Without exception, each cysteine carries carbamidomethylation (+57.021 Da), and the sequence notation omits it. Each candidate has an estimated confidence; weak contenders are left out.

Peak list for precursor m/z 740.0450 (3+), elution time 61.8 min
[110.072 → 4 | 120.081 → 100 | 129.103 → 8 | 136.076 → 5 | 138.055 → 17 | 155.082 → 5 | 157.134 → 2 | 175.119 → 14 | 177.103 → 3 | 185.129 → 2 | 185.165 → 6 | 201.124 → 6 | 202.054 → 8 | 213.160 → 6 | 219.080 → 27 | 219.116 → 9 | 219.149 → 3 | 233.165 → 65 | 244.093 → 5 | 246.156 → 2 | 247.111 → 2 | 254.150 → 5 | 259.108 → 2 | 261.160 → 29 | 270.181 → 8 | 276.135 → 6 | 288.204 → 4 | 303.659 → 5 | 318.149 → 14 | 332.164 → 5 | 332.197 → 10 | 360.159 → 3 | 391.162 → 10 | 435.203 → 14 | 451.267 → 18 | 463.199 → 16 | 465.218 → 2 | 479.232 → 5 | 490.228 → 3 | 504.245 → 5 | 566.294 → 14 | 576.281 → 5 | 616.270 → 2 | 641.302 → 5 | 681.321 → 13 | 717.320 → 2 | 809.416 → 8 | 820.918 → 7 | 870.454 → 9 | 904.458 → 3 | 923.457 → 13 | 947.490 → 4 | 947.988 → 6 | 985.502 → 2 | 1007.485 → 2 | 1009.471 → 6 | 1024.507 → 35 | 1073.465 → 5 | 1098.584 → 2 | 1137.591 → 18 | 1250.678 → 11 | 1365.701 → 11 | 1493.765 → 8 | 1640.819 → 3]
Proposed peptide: FLAM[+15.9949]VFQDLLTNKDDYLR (99%)
Modifications: oxidation on M4
Formula: C101H156N24O30S
Monoisotopic mass: 2217.1140 Da
Error: -0.4 ppm
Explained intensity: 76%
Measured neutral mass: 2217.113 Da
Residues whose order the peaks leave open: F1-L2
Ions assigned:
120.081 imm. F
233.165 a(2)
1024.507 y(8)
261.160 b(2)
219.080 int AM[+15.9949]
1137.591 y(9)
451.267 y(3)
175.119 y(1)
318.149 int AM[+15.9949]V
566.294 y(4)
681.321 y(5)
923.457 y(7)
1365.701 y(11)
1250.678 y(10)
391.162 int FQD
332.197 b(3)
870.454 y(14)^2+
219.116 int M[+15.9949]V-CO
1493.765 y(12)
809.416 y(6)
820.918 y(13)^2+
276.135 int FQ
244.093 int QD
479.232 b(4)
504.245 y(8)-NH3^2+
136.076 imm. Y
332.164 int LAM[+15.9949]
288.204 y(2)
490.228 int VFQD
904.458 b(8)-CH4SO
1640.819 y(13)
1007.485 y(8)-NH3
247.111 int M[+15.9949]V
185.129 int LA
157.134 int LA-CO
465.218 int AM[+15.9949]VF

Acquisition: Conditions of this sample: material: SDS-PAGE gel band of immunoprecipitate; treatment: immunoprecipitation with monoclonal antibody; extract: antibody pull-down, in-gel digest. The proteins were cleaved with trypsin. The spectra were recorded with HCD fragmentation.